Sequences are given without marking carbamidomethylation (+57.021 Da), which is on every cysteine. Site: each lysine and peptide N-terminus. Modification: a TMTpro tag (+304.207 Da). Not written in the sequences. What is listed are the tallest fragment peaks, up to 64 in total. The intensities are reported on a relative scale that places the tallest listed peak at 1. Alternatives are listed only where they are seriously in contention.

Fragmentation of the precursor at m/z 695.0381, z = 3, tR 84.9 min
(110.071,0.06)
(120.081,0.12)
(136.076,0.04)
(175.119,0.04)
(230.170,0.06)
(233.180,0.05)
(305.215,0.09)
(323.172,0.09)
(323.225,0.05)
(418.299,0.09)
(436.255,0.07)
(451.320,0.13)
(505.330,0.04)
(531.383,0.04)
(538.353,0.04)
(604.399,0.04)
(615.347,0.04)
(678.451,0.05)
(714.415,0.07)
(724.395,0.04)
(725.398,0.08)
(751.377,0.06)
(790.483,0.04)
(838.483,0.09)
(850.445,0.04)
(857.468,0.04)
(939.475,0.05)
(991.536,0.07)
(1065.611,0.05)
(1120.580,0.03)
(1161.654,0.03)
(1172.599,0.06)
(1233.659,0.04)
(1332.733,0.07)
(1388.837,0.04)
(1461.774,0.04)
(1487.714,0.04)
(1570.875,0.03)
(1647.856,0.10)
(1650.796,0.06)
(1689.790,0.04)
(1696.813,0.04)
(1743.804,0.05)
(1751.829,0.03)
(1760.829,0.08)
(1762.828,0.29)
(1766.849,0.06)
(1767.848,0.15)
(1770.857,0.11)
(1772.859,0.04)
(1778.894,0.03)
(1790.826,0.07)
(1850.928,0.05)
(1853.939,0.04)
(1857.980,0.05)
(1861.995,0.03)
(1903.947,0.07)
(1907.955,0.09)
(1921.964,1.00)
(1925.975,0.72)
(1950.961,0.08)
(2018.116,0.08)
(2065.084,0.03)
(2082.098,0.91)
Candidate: MWEVLESTTQTK and a sodium ion in place of a proton (+21.982 Da), position not fixed by the fragments
Conf.: 0.40
Other possibilities: something else, 0.60
Neutral mass: 2082.092 Da
Peak labels: y(1) (451.32) | y(11) (1647.86) | tag ion (305.22) | y(9) (1332.73) | b(1) (436.26) | b(3) (751.38) | y(10) (1461.77) | b(4) (850.45) | y(8) (1233.66) | y(7) (1120.58)

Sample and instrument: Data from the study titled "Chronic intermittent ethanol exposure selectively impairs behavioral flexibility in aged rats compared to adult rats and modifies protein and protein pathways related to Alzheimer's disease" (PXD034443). Source species: Rattus norvegicus. Conditions of this sample: material: hippocampus; time: aged (70 weeks old at start); tmt mix: ethanol gavage and water gavage rats; fraction: 10. The proteins had been digested by trypsin. These spectra were measured on Q Exactive HF.